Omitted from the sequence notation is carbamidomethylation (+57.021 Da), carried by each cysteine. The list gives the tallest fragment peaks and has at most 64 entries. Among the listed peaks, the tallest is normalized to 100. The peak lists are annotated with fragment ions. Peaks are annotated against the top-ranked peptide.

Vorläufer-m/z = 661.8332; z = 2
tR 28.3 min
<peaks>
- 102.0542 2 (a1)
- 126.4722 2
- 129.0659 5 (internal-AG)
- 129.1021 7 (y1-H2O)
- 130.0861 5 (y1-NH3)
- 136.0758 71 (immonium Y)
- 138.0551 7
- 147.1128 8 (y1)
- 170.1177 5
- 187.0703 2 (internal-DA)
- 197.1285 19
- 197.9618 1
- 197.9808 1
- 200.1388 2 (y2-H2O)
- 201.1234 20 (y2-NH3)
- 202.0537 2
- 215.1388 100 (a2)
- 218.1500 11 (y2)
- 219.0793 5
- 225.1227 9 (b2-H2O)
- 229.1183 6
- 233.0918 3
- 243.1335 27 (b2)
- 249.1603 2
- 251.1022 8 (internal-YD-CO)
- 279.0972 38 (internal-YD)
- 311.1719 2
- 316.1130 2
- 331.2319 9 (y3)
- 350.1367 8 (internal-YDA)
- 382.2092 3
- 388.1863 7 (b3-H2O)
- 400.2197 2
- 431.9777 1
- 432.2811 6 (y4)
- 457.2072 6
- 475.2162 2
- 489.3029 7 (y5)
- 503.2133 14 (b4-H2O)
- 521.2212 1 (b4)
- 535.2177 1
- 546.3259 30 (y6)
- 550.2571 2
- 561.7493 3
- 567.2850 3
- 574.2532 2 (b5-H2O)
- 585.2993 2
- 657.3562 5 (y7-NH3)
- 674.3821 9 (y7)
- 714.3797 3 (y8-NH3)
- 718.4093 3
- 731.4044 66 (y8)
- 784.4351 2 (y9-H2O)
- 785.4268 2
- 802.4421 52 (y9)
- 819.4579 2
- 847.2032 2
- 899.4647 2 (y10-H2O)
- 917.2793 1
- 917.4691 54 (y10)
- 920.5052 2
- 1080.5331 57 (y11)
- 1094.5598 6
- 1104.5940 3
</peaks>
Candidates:
1) EIYDAGQGGTLAK, 99%
Mods: none; Monoisotopic mass: 1321.6514 Da; Precursor mass error: +0.3 ppm; Bond coverage: 11 of 12; Protein: Uncharacterized protein (SMACR_04390, A0A8S8ZSW1); Residues: 279-291; Observed mass: 1321.652 Da; Termini: one end was not made by the enzyme; Residues the ladder does not order: E1-I2

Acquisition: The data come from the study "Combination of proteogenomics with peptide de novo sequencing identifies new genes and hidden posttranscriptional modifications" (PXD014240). The sample comes from Sordaria macrospora. Experimental condition: strain: R19027 (wild type); genotype: wild type; genome: PRJNA391581; material: mycelium; time: 7 days; medium: BMM liquid medium; method: trypsin digestion, pH 8. The digesting enzyme was trypsin.